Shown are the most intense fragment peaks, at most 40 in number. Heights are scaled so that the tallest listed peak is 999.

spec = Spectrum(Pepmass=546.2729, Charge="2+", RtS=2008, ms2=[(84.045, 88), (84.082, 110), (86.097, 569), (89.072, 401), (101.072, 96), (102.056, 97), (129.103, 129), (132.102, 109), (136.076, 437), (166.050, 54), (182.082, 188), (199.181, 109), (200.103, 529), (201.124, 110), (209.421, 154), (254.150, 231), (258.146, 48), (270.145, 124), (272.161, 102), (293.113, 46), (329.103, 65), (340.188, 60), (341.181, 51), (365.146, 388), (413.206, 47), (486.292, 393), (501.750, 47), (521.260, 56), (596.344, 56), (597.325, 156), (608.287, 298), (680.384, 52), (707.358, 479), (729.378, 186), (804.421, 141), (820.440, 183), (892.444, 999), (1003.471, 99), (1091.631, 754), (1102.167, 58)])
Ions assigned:
486.292: y(4)
729.378: y(6) +DQ
892.444: y(7) +Y
200.103: b(2) +AQ
129.103: y(1)-18
258.146: y(2)-18
596.344: y(5)-18
597.325: y(5)-17
1003.471: y(8)-17
501.750: y(8)-18^2
340.188: int(PLE)
84.045: E-18 immonium
84.082: K-17 immonium
86.097: L/I immonium
101.072: Q immonium
102.056: E immonium
136.076: Y immonium
Top candidate: AQYDQPLEK (fairly confident)
PTMs: none
Chemical formula: C48H74N12O17
Error: +1.6 ppm
Share of listed intensity explained: 49%
Bond coverage: 3 of 8
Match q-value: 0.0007
Residues whose order the peaks leave open: A1-Q2, D4-Q5, P6-K9
Looks chimeric with: GTIIVSGSTEK, charge 2, m/z 546.30; its peaks: b(3) 272.161, y(5) 521.260, y(6) 608.287, y(7) 707.358, y(8) 820.440

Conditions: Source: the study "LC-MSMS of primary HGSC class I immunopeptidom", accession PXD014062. The sample analysed here came from Homo sapiens. Recorded for this sample: material: ovarian tumor tissue; clinical group: high-grade serous ovarian carcinoma; extract: MHC class I immunoprecipitated peptides (W6/32). Digestion: none; peptides measured without protease treatment. Recorded on Q Exactive HF.